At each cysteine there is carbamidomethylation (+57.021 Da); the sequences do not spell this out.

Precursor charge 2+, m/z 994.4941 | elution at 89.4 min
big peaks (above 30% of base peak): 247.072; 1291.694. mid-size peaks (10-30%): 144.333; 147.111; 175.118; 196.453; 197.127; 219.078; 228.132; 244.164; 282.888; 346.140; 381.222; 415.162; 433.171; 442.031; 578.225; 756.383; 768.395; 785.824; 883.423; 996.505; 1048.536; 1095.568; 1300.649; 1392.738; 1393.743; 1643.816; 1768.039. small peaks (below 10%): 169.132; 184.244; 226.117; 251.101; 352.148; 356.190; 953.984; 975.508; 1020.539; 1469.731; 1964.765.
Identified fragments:
147.111 y1
169.132 int. PV-28
197.127 int. PV
219.078 a2
244.164 y2
247.072 b2
251.101 int. SY
346.140 b3
352.148 int. SYT
381.222 y3
415.162 b4-18
433.171 b4
578.225 b5-18
768.395 y7
883.423 y8
996.505 y9
1095.568 y10
1291.694 y12
1392.738 y13
1393.743 y13+i
Peptide: DMVSYTPVVLDTNTAHPK
Assignment confidence: 99%
Also possible: -
Modifications: none
Monoisotopic mass: 1986.9721 Da
Mass error: +0.8 ppm
Explained intensity: 61%
Bonds covered: 12 of 17
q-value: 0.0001
Organism: Sparus aurata
Stretches of unproven order: D1-M2, P7-V8, T12-A15

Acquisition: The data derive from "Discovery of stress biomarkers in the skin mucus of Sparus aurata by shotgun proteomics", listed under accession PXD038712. The biological material was derived from Sparus aurata. Experimental condition: material: skin mucus; treatment: repeated net-handling. The digest was prepared with trypsin. Run on Q Exactive.